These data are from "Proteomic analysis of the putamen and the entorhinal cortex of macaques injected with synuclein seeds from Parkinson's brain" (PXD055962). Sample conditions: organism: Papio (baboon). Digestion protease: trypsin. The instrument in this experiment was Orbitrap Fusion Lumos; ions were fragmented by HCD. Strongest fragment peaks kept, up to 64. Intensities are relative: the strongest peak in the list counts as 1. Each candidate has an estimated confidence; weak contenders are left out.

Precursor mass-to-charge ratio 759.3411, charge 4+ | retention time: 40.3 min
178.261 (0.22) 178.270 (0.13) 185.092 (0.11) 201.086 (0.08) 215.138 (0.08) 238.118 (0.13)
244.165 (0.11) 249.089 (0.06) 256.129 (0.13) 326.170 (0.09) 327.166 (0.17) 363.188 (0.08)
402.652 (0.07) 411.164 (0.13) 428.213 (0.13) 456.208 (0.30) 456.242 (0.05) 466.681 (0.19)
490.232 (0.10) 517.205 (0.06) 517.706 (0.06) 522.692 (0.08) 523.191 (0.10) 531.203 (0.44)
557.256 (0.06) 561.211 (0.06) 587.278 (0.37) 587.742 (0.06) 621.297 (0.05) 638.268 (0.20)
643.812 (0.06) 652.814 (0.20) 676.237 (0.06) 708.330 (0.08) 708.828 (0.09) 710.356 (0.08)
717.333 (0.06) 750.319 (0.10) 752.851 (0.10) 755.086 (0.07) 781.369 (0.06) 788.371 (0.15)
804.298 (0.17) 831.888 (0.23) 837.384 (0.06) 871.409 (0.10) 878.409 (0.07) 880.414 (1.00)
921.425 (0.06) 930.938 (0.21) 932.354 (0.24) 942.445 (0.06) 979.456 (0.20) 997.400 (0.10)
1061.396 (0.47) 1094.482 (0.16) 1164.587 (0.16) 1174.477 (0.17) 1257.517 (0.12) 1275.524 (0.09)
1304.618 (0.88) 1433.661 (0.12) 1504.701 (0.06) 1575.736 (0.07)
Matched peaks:
363.188: y3+
750.319: y6+
878.409: y7+
979.456: y8+
490.232: y8++
1094.482: y9+
1304.618: y11+
652.814: y11++
1433.661: y12+
717.333: y12++
1504.701: y13+
752.851: y13++
1575.736: y14+
788.371: y14++
831.888: y15++
880.414: y16++
587.278: y16+++
930.938: y17++
561.211: b4+
676.237: b5+
804.298: b6+
402.652: b6++
932.354: b7+
466.681: b7++
1061.396: b8+
531.203: b8++
1174.477: b9+
587.742: b9++
1275.524: b10+
638.268: b10++
643.812: y11-H2O++
708.330: y12-H2O++
708.828: y12-NH3++
871.409: y16-H2O++
997.400: b8-CH4SO+
522.692: b8-NH3++
1257.517: b10-H2O+
249.089: a2+
755.086: prec-NH3++++
185.092: internal PS
201.086: internal AE
215.138: internal LT
238.118: internal PSA-H2O
256.129: internal PSA
326.170: internal PLD
327.166: internal PSAA
456.208: internal PSAAE
523.191: b8-NH3++ M+1
Peptide: M[Oxidation]EFHDQQELTPSAAEPLDTKEEESEK (99%)
Share of listed intensity explained: 85%; Bonds covered: 17 of 25; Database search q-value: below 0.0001; Source protein: Microtubule-associated protein (MAP2, A0A8I5R684); Order not fixed by the main ion series: M1-H4, P16-L17, S24-K26